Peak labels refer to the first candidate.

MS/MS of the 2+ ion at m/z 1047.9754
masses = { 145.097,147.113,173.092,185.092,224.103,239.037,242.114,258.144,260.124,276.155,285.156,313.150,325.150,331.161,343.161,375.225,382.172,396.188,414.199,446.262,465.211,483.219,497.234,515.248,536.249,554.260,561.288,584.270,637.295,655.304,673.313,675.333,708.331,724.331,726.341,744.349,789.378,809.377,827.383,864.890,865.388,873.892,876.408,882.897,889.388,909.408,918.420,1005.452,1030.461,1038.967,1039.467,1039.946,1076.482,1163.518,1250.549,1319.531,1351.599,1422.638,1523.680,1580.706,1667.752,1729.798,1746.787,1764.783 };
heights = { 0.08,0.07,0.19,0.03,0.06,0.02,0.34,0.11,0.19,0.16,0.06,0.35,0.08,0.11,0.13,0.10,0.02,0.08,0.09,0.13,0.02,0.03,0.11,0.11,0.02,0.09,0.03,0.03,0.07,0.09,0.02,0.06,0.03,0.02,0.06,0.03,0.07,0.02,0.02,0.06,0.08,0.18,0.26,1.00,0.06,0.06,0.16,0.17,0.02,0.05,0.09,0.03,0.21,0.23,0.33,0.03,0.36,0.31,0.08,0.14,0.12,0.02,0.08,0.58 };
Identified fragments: [(147.11, "y1 +K"), (276.16, "y2 +E"), (375.23, "y3 +V"), (446.26, "y4 +A"), (561.29, "y5 +D"), (675.33, "y6 +N"), (789.38, "y7 +N"), (876.41, "y8 +S"), (1005.45, "y9 +E"), (1076.48, "y10 +A"), (1163.52, "y11 +S"), (1250.55, "y12 +S"), (1351.60, "y13 +T"), (1422.64, "y14 +A"), (1523.68, "y15 +T"), (1580.71, "y16 +G"), (1667.75, "y17 +S"), (1764.78, "y18 +P"), (882.90, "y18++"), (918.42, "y19++ +A"), (173.09, "b2 +TA"), (260.12, "b3 +S"), (331.16, "b4 +A"), (515.25, "b6 +PS"), (673.31, "b8 +GT"), (744.35, "b9 +A"), (258.14, "y2-H2O"), (1746.79, "y18-H2O"), (873.89, "y18-H2O++"), (909.41, "y19-H2O++"), (242.11, "b3-H2O"), (313.15, "b4-H2O"), (497.23, "b6-H2O"), (554.26, "b7-H2O"), (655.30, "b8-H2O"), (726.34, "b9-H2O"), (827.38, "b10-H2O"), (145.10, "a2"), (1038.97, "precursor-H2O++"), (1039.47, "precursor-NH3++"), (185.09, "internal-PS"), (343.16, "internal-SAPS"), (414.20, "internal-PSGTA")]
Ranking:
1. TASAPSGTATSSAESNNDAVEK - confident, 99%
Mods: none; Chemical formula: C82H135N25O39; Monoisotopic mass: 2093.9349 Da; Share of listed intensity explained: 89%; Bonds covered: 20 of 21; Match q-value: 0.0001; Precursor neutral mass: 2093.936 Da

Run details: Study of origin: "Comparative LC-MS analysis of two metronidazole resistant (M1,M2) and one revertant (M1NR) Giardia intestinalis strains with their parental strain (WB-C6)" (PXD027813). Organism(s): Giardia lamblia ATCC 50803. The sample: material: trophozoite cells; medium: TYI-S-33; strain: WB-C6; genotype: parental, metronidazole sensitive. The peptides come from proteins digested with trypsin. Data were collected with HCD fragmentation on Q Exactive Plus.